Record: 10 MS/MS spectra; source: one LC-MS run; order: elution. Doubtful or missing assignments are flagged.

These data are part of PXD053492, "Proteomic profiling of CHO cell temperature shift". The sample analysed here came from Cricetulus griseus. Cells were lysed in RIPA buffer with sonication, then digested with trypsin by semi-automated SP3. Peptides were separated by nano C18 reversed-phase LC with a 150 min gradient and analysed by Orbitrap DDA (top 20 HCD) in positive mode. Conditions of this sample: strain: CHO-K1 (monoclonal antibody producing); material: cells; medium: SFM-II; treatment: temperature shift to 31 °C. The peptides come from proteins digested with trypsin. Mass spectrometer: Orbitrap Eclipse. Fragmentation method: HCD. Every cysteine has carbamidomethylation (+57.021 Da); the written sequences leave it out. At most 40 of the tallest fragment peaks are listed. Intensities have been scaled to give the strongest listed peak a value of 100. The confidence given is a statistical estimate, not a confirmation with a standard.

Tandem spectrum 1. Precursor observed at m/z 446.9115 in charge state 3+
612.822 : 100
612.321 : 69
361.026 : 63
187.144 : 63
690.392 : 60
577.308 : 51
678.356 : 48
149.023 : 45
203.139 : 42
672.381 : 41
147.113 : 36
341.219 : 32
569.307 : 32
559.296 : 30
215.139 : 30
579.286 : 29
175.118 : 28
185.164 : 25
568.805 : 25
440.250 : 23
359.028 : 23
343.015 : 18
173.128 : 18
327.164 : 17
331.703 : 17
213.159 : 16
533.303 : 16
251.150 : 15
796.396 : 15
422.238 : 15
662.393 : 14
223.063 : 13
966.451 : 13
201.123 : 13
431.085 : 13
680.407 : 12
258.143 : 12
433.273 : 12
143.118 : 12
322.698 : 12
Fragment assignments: no ion series assigned
Interpretation: unknown

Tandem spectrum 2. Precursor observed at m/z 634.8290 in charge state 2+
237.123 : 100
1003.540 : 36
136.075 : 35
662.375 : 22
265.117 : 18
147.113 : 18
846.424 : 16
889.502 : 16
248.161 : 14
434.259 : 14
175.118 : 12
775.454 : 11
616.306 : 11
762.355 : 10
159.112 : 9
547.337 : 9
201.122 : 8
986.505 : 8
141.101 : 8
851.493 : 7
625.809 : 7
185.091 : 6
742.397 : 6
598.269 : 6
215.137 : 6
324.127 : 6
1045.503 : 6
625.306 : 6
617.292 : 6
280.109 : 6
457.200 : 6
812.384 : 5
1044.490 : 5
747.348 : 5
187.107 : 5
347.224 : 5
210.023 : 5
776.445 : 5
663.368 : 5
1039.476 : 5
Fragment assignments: y1 (147.113), y2 (248.161), y3 (347.224), y4 (434.259), y5 (547.337), y6 (662.375), y7 (775.454), y8 (889.502), y9 (1003.540), b2 (265.117), y9-NH3 (986.505), a2 (237.123), precursor-NH3++ (625.809), int SV-CO (159.112), int SV (187.107), int IS (201.122), int NNLD (457.200), Y immonium (136.075)
Interpretation: TYNNLDISVTK as its M+1 isotope, 0.99

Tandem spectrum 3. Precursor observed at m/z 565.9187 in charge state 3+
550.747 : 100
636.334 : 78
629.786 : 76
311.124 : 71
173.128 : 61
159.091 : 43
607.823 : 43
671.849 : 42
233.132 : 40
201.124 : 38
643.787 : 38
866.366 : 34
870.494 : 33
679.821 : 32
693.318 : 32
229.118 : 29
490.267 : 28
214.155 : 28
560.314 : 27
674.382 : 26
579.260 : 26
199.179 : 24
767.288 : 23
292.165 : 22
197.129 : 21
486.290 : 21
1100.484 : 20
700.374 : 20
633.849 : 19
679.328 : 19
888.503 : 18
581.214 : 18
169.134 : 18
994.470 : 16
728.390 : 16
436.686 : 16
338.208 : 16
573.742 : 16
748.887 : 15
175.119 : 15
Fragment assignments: y2 (311.124), b2 (229.118), b9 (1100.484), b9++ (550.747), b10++ (643.787), b11++ (693.318), a2 (201.124), int PCAHD (581.214), W immonium (159.091)
Interpretation: IDYKPCAHDWVYE, 0.75

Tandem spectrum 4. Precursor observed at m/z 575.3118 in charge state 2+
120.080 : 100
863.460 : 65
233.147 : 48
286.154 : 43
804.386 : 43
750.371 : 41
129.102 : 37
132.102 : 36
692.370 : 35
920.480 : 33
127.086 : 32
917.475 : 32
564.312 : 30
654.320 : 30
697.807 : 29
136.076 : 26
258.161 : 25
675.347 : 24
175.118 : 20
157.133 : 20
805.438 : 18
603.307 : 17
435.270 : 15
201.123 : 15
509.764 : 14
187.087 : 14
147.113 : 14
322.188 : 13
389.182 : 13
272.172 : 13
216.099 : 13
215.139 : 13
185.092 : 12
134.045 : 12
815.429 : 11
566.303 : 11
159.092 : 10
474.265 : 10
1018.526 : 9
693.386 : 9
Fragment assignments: y1 (132.102), y2 (233.147), b6 (675.347), b7 (804.386), b8 (917.475), b9 (1018.526), b9++ (509.764), y2-H2O (215.139), b2-H2O (258.161), precursor-H2O++ (566.303), F immonium (120.080)
Interpretation: KFLDGNELTL, 0.75

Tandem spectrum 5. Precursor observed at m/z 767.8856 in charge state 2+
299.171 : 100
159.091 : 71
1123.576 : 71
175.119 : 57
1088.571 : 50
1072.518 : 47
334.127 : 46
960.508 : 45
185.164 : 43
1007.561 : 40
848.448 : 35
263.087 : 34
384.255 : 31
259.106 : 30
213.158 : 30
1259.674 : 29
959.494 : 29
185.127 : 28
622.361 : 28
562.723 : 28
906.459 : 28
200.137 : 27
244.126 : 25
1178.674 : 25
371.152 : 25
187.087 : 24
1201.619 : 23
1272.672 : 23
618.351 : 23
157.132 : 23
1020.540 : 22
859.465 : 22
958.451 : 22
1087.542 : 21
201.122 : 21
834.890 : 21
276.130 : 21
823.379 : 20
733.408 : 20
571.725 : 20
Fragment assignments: y1 (175.119), y7 (859.465), y8 (960.508), y9 (1088.571), y10 (1201.619), y11 (1272.672), b2 (263.087), b3 (334.127)
Interpretation: MMALQTDIVDLQ(+0.98)R, 0.90

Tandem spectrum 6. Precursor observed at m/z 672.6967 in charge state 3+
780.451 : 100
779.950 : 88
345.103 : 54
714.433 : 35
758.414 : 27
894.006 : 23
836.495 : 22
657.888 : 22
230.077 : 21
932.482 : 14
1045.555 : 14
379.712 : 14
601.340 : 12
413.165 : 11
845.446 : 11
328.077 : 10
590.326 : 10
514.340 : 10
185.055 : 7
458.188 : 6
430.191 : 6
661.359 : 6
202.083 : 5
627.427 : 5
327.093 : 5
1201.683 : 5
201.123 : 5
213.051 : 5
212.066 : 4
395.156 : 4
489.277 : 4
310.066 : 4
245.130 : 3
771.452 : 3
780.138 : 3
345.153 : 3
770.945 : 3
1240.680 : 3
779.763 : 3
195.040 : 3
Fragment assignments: y4 (489.277), y5 (590.326), y11 (1201.683), y11++ (601.340), y12++ (657.888), y13++ (714.433), y14++ (779.950), y15++ (836.495), y16++ (894.006), b2 (230.077), b3 (345.103), b4 (458.188), y14-H2O++ (770.945), b2-H2O (212.066), b2-NH3 (213.051), b3-H2O (327.093), b3-NH3 (328.077), a2 (202.083), a4 (430.191), int VT (201.123), int IM (245.130), y14-H2O++ isotope (771.452), y14++ isotope (780.451)
Interpretation: DNDIMLIKLASP(+15.99)VTLNSR, 0.90

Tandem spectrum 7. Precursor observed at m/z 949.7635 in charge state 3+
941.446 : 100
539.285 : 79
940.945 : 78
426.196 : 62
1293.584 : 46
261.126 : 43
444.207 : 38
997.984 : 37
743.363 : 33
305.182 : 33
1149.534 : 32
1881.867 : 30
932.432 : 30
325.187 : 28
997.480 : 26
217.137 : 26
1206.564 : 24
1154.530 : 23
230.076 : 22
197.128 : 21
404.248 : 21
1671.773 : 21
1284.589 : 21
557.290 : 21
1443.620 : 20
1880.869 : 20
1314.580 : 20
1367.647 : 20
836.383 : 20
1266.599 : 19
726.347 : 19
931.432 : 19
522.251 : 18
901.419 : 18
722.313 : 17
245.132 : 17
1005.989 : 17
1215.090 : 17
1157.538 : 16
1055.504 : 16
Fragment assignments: y3 (305.182), y4 (404.248), y10 (1154.530), y11 (1314.580), y12 (1443.620), y12++ (722.313), y14++ (836.383), y16 (1881.867), y16++ (941.446), y17++ (997.984), y18++ (1055.504), y20++ (1149.534), y21++ (1206.564), y23++ (1293.584), b2 (261.126), y16-H2O++ (932.432), y23-H2O++ (1284.589), b2-CH4SO (197.128), b11-H2O (1157.538), int ND (230.076)
Interpretation: LM(+15.99)SSNSTDLPLN(+0.98)IECFMNDKDVSAK as its M+1 isotope, 0.85; else LM(+15.99)SSN(+0.98)STDLPLNIECFMNDKDVSAK as its M+1 isotope, 0.05

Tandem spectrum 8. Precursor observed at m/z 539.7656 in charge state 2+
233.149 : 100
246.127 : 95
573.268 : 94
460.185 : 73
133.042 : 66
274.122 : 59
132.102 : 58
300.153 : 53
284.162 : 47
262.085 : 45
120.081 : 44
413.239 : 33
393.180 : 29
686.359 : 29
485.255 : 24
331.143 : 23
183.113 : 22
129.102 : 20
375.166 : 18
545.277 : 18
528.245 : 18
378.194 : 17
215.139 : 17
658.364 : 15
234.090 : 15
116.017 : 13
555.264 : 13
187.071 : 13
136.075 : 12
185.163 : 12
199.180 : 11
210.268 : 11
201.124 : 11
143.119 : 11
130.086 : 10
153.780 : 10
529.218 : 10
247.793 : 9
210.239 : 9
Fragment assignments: y1 (132.102), y2 (233.149), y3 (393.180), b2 (274.122), b3 (331.143), b4 (460.185), b5 (573.268), b6 (686.359), y2-H2O (215.139), y3-H2O (375.166), b5-H2O (555.264), a1 (133.042), a2 (246.127), a5 (545.277), a6 (658.364), int GE (187.071), int CT-CO (234.090), int CT (262.085), int LGE (300.153), int LGEL (413.239)
Interpretation: CLGELICTL, 0.99

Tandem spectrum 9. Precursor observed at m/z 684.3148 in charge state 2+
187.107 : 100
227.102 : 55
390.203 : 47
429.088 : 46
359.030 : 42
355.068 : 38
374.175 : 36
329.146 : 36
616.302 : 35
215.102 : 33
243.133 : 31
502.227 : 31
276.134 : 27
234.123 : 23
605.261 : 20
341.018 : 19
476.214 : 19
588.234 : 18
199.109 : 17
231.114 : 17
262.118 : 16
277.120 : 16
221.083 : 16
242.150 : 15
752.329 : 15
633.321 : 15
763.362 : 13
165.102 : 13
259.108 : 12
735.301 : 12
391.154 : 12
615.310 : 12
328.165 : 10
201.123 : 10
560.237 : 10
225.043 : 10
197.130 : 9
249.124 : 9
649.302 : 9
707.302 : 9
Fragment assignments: y2 (243.133), y3 (390.203), y5 (616.302), y6 (763.362), b2 (215.102), b3 (329.146), b4 (476.214), b5 (605.261), b6 (752.329), y4-NH3 (502.227), b5-NH3 (588.234), b6-NH3 (735.301), a2 (187.107), int PE-CO (199.109), int PE (227.102), int FQ(-17.03)-CO (231.114), int NF-CO (234.123), int FE-CO (249.124), int FQ(-17.03) (259.108), int NF (262.118), int FE (277.120)
Interpretation: DVNFEFPEFQ(-17.03)L, 0.25

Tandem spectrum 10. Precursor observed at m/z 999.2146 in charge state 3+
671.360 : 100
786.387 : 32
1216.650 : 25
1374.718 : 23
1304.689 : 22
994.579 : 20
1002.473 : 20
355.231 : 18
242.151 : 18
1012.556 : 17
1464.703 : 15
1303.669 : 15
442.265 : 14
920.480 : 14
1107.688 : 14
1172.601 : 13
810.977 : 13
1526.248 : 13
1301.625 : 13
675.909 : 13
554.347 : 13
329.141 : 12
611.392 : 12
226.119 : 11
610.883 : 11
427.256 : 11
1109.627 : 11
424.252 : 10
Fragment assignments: y5 (671.360), y6 (786.387), y8 (1012.556), y10 (1216.650), y11 (1303.669), y12 (1374.718), b2 (242.151), b3 (355.231), b4 (442.265), b10 (994.579), b11 (1107.688), b4-H2O (424.252), int LLEA (427.256)
Interpretation: QLLSPGTALILLEAQAASGFLLDPVWNR as its M+2 isotope, 0.75; else QLLSPGTALILLEAQ(+0.98)AASGFLLDPVWNR as its M+1 isotope, 0.15
A deamidated peptide is hard to tell from a heavier isotope of the unmodified one.